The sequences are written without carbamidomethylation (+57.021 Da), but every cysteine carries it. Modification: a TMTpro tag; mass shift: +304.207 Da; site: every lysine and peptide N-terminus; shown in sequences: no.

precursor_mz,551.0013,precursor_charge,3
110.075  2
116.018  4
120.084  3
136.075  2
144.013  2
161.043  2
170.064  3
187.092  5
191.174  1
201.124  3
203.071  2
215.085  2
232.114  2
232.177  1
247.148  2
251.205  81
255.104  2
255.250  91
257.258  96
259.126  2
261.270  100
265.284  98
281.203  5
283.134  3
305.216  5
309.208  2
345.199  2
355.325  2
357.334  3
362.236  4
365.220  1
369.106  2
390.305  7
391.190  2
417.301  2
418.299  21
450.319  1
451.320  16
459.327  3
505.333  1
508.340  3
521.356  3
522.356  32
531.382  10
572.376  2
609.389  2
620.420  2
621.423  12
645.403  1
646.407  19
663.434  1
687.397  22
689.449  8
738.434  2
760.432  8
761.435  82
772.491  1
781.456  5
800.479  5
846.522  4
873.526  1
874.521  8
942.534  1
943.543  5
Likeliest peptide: GPLDLIETGK, 90%
PTMs: only the fixed ones
Formula: C62[13C]14H129N13[15N]4O22
Monoisotopic mass: 1649.9849 Da
Precursor error: -1.7 ppm
Explained intensity: 8%
Cleavages seen: 8 of 9
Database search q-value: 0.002
Precursor neutral mass: 1649.982 Da
Order not fixed by the main ion series: P2-L3
Interpreted peaks: {"687.397": "b4", "451.320": "y1", "800.479": "b5", "305.216": "cleaved tag", "362.236": "b1", "508.340": "y2", "609.389": "y3", "572.376": "b3", "738.434": "y4", "772.491": "a5"}

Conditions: The sample derives from Cricetulus griseus. Experimental condition: run type: fraction series; strain: CHO-K1 GS; material: cells; extract: tryptic peptides, high pH reversed-phase fraction; fraction: fraction 3. Cleaved with trypsin. Instrument for these spectra: timsTOF Pro.